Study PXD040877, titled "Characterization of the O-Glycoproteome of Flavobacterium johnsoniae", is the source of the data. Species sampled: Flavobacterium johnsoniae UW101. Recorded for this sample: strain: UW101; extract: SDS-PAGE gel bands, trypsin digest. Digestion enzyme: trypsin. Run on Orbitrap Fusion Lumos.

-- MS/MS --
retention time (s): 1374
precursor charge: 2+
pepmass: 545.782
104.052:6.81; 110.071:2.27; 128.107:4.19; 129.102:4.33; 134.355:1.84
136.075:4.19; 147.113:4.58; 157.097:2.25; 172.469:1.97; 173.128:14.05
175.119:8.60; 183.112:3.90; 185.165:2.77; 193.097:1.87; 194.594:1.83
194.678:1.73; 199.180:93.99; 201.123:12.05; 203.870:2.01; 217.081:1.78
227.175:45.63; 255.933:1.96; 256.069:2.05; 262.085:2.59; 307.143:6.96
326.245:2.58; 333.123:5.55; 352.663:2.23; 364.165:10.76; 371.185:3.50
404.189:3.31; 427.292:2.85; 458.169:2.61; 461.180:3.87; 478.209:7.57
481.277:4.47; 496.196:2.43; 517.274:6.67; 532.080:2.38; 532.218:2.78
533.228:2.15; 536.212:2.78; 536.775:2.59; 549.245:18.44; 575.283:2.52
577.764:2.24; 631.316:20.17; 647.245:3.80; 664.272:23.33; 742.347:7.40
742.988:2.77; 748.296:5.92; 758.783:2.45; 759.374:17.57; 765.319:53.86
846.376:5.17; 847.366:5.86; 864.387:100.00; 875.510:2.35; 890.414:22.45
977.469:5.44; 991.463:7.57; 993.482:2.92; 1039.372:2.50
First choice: LIVTDANGC[+57.0215]K 0.99
Modifications: carbamidomethylation on C9 | Calculated monoisotopic mass: 1089.5488 Da | Matched intensity: 66% | Cleavages seen: 9 of 9 | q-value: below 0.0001 | Protein match: Two component regulator three Y domain protein (Fjoh_0602, A5FMD2) | Protein's organism: Flavobacterium johnsoniae | Order not fixed by the main ion series: none
Peak assignments: [(129.10, "y1-H2O"), (147.11, "y1"), (199.18, "a2"), (217.08, "internal TD"), (227.18, "b2"), (307.14, "y2"), (326.25, "b3"), (364.17, "y3"), (427.29, "b4"), (461.18, "y4-NH3"), (478.21, "y4"), (532.22, "y5-NH3"), (536.78, "p-H2O^2+"), (549.25, "y5"), (647.25, "y6-NH3"), (664.27, "y6"), (748.30, "y7-NH3"), (765.32, "y7"), (846.38, "y8-H2O"), (847.37, "y8-NH3"), (864.39, "y8"), (977.47, "y9")]
Apparently also in the isolation window: VTMQNLNDR/2 at m/z 545.77, with y1 175.12, b2 201.12, y3 404.19, y4 517.27, y5 631.32, y6 759.37, y7 890.41, y8 991.46